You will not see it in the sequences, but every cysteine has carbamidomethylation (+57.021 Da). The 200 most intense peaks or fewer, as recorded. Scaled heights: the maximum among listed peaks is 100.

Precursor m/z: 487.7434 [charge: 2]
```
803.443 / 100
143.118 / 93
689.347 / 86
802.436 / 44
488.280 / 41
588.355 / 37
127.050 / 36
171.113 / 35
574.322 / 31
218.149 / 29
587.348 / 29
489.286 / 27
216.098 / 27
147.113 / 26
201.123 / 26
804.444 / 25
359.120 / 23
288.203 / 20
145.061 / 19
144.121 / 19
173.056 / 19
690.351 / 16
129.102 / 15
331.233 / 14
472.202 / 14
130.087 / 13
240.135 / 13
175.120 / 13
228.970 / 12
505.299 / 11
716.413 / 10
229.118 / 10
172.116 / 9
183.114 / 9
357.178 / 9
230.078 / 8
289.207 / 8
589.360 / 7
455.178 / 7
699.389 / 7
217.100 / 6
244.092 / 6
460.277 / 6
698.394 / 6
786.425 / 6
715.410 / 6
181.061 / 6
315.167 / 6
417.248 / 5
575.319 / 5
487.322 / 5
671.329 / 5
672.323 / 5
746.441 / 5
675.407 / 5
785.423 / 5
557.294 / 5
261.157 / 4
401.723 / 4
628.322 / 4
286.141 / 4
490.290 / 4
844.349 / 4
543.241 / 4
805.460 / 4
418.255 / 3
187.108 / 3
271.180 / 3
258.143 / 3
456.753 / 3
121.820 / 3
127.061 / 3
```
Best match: GDLDNELAK (99%)
Mods: none | Monoisotopic mass: 973.4716 Da | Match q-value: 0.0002 | Measured neutral mass: 973.472 Da | Order taken from the database: G1-D2
Peak annotations: y1-H2O (129.102) | y1-NH3 (130.087) | a2 (145.061) | y1 (147.113) | b2 (173.056) | y2-NH3 (201.123) | y2 (218.149) | a3 (258.143) | b3 (286.141) | y3 (331.233) | internal-NEL (357.178) | internal-DNE (359.120) | y7++ (401.723) | y4 (460.277) | internal-LDNE (472.202) | y5-NH3 (557.294) | y5 (574.322) | y6-H2O (671.329) | y6-NH3 (672.323) | y6 (689.347) | y6 13C (690.351) | y7 (802.436)

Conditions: Sample details: organism: Metallosphaera javensis; material: whole cells; treatment: none (host monoculture). The proteins were cleaved with trypsin. Which instrument and fragmentation? Orbitrap Exploris 480 and HCD.